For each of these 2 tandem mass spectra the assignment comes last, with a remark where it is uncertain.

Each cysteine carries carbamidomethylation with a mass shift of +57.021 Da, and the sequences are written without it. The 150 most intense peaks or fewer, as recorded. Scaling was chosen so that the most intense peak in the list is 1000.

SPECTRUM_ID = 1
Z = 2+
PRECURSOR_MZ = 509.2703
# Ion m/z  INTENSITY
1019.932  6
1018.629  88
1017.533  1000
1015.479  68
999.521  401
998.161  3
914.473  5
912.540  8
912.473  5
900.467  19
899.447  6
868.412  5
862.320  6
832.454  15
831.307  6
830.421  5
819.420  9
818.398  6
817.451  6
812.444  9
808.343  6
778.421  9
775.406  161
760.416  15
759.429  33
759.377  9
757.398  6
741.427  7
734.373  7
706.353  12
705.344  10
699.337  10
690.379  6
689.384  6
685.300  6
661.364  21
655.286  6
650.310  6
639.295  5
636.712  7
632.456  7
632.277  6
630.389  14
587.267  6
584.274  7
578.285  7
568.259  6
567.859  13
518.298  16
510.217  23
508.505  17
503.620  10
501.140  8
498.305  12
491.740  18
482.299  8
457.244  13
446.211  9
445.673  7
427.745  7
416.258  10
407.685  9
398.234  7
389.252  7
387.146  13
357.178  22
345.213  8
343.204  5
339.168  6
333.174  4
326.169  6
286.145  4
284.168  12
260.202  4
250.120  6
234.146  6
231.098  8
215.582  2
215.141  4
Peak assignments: 215.141 [a2], 284.168 [y2], 339.168 [b3-H2O], 357.178 [b3], 498.305 [y3], 661.364 [y4], 734.373 [b5], 775.406 [y5], 1017.533 [p]
Plausible peptides:
* ELNYK(hib)HK: 40%
Precursor neutral mass: 1016.526 Da

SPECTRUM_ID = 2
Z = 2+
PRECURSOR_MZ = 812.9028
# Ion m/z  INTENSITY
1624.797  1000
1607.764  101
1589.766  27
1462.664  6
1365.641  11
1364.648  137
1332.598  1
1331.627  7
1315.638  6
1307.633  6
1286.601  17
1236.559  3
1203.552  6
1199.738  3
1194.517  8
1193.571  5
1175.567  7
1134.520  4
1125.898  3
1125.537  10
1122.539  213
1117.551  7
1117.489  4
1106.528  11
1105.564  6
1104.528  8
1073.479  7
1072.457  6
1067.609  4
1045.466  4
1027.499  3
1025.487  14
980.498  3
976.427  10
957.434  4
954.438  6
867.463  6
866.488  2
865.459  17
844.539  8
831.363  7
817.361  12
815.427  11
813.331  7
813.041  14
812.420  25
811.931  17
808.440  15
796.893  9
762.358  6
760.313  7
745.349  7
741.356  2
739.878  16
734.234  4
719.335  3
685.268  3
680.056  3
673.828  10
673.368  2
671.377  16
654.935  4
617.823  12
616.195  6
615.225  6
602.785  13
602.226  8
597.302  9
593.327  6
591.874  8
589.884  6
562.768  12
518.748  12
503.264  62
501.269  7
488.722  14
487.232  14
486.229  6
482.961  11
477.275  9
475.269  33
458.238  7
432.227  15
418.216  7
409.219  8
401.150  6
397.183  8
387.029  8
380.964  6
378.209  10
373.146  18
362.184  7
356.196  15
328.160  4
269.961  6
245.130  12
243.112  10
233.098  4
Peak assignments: 243.112 [int. GNA], 356.196 [int. LGNA], 432.227 [b4], 475.269 [a5], 486.229 [b5-NH3], 503.264 [b5], 597.302 [y9^2], 671.377 [y4], 808.440 [y5], 817.361 [b8], 865.459 [y6], 954.438 [b9], 1025.487 [y7], 1117.489 [b10], 1122.539 [y8], 1193.571 [y9], 1307.633 [y10], 1331.627 [b11], 1364.648 [y11], 1365.641 [y11+i], 1624.797 [p]
Plausible peptides:
* FLGNAPCGHYK(hib)FK: 80%
Precursor neutral mass: 1623.791 Da

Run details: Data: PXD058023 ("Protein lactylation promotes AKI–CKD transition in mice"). The biological source of the sample is Mus musculus. The digesting enzyme was trypsin. Run on timsTOF Pro. Fragment m/z values are singly charged equivalents where a charge could be assigned, and as recorded otherwise.